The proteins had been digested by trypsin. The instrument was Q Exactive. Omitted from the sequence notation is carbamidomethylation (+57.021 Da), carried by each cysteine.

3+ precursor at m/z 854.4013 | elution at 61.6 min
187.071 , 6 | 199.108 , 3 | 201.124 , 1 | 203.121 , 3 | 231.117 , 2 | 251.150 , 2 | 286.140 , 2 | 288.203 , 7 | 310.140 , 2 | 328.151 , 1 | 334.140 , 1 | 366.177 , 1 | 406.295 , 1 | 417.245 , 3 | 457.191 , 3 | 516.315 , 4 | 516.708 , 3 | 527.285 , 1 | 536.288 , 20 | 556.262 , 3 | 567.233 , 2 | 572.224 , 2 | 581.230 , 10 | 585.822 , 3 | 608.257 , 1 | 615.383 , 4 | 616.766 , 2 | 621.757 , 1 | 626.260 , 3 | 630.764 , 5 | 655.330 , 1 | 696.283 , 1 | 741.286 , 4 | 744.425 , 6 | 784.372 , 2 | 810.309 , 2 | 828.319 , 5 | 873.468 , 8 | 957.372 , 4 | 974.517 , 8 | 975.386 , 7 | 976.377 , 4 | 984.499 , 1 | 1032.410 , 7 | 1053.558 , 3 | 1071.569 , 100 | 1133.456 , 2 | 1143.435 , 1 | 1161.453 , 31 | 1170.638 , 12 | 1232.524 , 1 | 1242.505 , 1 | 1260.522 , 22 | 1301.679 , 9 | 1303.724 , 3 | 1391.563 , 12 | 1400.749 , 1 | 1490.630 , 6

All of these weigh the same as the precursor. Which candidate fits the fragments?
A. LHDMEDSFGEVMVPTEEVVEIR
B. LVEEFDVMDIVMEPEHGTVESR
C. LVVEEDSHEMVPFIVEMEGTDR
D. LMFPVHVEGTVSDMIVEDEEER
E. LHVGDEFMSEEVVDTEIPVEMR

It is A, LHDMEDSFGEVMVPTEEVVEIR.

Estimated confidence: almost certain
Fragment ions:
m/z 288.203: y2
m/z 417.245: y3
m/z 516.315: y4
m/z 615.383: y5
m/z 744.425: y6
m/z 873.468: y7
m/z 974.517: y8
m/z 1071.569: y9
m/z 536.288: y9^2
m/z 1170.638: y10
m/z 585.822: y10^2
m/z 1301.679: y11
m/z 1400.749: y12
m/z 251.150: b2
m/z 366.177: b3
m/z 626.260: b5
m/z 741.286: b6
m/z 828.319: b7
m/z 975.386: b8
m/z 1032.410: b9
m/z 516.708: b9^2
m/z 1161.453: b10
m/z 581.230: b10^2
m/z 1260.522: b11
m/z 630.764: b11^2
m/z 1391.563: b12
m/z 696.283: b12^2
m/z 1490.630: b13
m/z 1053.558: y9-H2O
m/z 527.285: y9-H2O^2
m/z 810.309: b7-H2O
m/z 957.372: b8-H2O
m/z 1143.435: b10-H2O
m/z 572.224: b10-H2O^2
m/z 1242.505: b11-H2O
m/z 621.757: b11-H2O^2
m/z 1133.456: a10
m/z 1232.524: a11
m/z 187.071: internal GE
m/z 199.108: internal PT
m/z 203.121: internal VM-CO
m/z 231.117: internal VM
m/z 286.140: internal GEV
m/z 310.140: internal PTE-H2O
m/z 328.151: internal PTE
m/z 334.140: internal FGE
m/z 457.191: internal PTEE
m/z 556.262: internal PTEEV
m/z 655.330: internal PTEEVV
m/z 976.377: b8 M+1